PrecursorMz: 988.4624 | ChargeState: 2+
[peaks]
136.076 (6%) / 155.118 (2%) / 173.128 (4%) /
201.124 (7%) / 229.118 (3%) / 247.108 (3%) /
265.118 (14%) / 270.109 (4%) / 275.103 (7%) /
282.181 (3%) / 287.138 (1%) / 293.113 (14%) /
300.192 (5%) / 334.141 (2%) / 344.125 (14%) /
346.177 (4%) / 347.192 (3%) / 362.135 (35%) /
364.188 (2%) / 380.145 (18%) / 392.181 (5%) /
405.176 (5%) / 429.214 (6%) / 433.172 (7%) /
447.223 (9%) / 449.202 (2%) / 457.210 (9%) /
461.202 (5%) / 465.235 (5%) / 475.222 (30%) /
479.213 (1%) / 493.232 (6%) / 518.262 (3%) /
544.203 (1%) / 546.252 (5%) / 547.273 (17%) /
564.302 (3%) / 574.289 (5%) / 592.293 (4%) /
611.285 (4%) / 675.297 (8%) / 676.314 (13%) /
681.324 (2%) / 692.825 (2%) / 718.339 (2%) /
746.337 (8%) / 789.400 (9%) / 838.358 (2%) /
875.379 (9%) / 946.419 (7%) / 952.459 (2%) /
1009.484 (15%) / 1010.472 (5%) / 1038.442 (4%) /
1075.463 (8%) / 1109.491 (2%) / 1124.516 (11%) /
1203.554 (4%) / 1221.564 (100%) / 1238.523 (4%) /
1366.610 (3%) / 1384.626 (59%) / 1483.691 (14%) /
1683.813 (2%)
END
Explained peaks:
* 136.076 = Imm-Y
* 173.128 = internal SI-CO
* 201.124 = internal SI
* 265.118 = a2
* 270.109 = internal PDG
* 275.103 = b2-H2O
* 282.181 = internal SIV-H2O
* 293.113 = b2
* 300.192 = internal SIV
* 346.177 = internal YSI-H2O
* 347.192 = y3
* 362.135 = b3-H2O
* 364.188 = internal YSI
* 380.145 = b3
* 433.172 = internal YPDG
* 449.202 = internal DGYL
* 465.235 = a4
* 475.222 = b4-H2O
* 493.232 = b4
* 546.252 = internal PDGYL
* 547.273 = y5
* 564.302 = a5
* 574.289 = b5-H2O
* 592.293 = b5
* 611.285 = y11 2+
* 675.297 = internal PDGYLE
* 676.314 = y6
* 789.400 = y7
* 952.459 = y8
* 1009.484 = y9
* 1124.516 = y10
* 1203.554 = y11-H2O
* 1221.564 = y11
* 1366.610 = y12-H2O
* 1384.626 = y12
* 1483.691 = y13
* 1683.813 = y15
Candidates, best first: {"EYSIVYPDGYLEAEAEK": "near certain, 99%"}
Precursor error: +0.2 ppm
Share of listed intensity explained: 78%
Bond coverage: 12 of 16
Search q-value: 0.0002
Organism: Trichoplusia ni
Residues whose order the peaks leave open: E1-Y2, A13-E14, A15-K17

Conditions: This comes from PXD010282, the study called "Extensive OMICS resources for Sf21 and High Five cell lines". Species in the dataset: Spodoptera frugiperda and Trichoplusia ni. Sample conditions: strain: High Five; material: cells; extract: tryptic peptides, high pH reversed-phase prefractionated; method: MaxQuant Andromeda peak list, HCD FTMS. The protease here was trypsin. These are deconvoluted peaks, so an ion of higher charge, the precursor included, can appear at its 1+ m/z.